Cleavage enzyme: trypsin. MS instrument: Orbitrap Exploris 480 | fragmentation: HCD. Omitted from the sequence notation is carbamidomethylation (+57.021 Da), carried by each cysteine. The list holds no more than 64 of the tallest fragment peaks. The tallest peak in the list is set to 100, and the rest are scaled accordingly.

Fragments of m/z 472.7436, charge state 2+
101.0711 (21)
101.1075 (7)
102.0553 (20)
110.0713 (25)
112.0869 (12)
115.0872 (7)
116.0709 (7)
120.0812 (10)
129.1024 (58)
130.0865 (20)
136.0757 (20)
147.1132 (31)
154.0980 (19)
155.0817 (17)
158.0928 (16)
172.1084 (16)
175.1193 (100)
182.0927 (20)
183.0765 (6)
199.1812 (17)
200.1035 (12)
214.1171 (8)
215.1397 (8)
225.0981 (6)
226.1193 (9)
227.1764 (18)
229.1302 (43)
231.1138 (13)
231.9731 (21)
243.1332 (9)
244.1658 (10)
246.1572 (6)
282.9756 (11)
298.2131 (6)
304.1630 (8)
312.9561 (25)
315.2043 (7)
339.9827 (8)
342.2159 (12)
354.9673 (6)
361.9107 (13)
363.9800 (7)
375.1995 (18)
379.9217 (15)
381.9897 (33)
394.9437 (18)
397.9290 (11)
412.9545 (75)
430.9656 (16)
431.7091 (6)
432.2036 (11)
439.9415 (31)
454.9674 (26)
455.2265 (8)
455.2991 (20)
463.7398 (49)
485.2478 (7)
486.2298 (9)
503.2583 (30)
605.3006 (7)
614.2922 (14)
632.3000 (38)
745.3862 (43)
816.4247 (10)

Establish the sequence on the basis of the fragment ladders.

Neutral precursor mass: 943.473 Da, from m/z 472.7436 at charge 2+.

y ions read from the C-terminal end; the starting point is water plus a proton (19.018):
y1 175.1193: +156.1015 = R
y2 304.1630: +129.0437 = E
y3 375.1995: +71.0365 = A
y4 503.2583: +128.0588 = Q
y5 632.3000: +129.0417 = E
y6 745.3862: +113.0862 = L/I
y7 816.4247: +71.0385 = A
Mass difference, last y ion to MH+: 128.06 = Q

QALEQAER, calculated mass 943.472 Da, is the peptide that was matched. Telling L from I takes more than these masses.

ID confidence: confident, 99%
Explained peaks: 101.0711: a1+; 102.0553: immonium E; 112.0869: immonium R-NH3; 158.0928: y1-NH3+; 172.1084: a2+; 175.1193: y1+; 182.0927: b2-H2O+; 183.0765: b2-NH3+; 200.1035: b2+; 304.1630: y2+; 375.1995: y3+; 463.7398: precursor-H2O++; 485.2478: y4-H2O+; 486.2298: y4-NH3+; 503.2583: y4+; 614.2922: y5-H2O+; 632.3000: y5+; 745.3862: y6+; 816.4247: y7+